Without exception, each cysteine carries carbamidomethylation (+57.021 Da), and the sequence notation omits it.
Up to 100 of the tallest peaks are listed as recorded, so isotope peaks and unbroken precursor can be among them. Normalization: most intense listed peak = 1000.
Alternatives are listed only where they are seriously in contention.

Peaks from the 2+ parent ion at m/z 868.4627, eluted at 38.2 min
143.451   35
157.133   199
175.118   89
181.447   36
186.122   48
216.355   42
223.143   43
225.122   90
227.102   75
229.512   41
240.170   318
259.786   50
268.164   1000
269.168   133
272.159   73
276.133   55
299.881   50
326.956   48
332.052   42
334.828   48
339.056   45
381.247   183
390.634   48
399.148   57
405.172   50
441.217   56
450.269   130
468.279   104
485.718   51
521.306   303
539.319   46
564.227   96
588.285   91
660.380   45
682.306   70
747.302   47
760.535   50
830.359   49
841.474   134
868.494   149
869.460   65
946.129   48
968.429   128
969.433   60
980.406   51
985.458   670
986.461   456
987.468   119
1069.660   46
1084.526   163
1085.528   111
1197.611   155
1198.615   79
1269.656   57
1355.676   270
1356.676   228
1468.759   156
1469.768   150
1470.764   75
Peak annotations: y1 = 175.118; a2 = 240.170; b2 = 268.164; b2+i = 269.168; int ISA = 272.159; b3 = 381.247; y3 = 441.217; b4-H2O = 450.269; b4 = 468.279; b5-H2O = 521.306; b5 = 539.319; y4 = 588.285; int PYHFH = 682.306; y7-NH3 = 968.429; y7-NH3+i = 969.433; y7 = 985.458; y7+i = 986.461; y7+2i = 987.468; y8 = 1084.526; y8+i = 1085.528; y9 = 1197.611; y9+i = 1198.615; y11 = 1355.676; y11+i = 1356.676; y12 = 1468.759; y12+i = 1469.768; y12+2i = 1470.764
Sequences that fit:
* (+26)-IQISALVPYHFHER (fairly high)
Mods: an acetaldehyde adduct on the N-terminus; Theoretical neutral mass: 1734.9206 Da; Error: -5.6 ppm; Intensity explained: 73%; Bond coverage: 9 of 13; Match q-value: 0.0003; Taxon: Flavobacterium johnsoniae; Observed mass: 1734.911 Da; Order not shown by the fragments: I1-Q2, P8-H10, H12-E13

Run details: The sample under study is from Flavobacterium johnsoniae UW101. Recorded for this sample: strain: UW101; material: soluble fraction; extract: SDS-PAGE gel bands, trypsin digest. The protein sample was treated with trypsin for digestion. Note that the instrument was Orbitrap Fusion Lumos.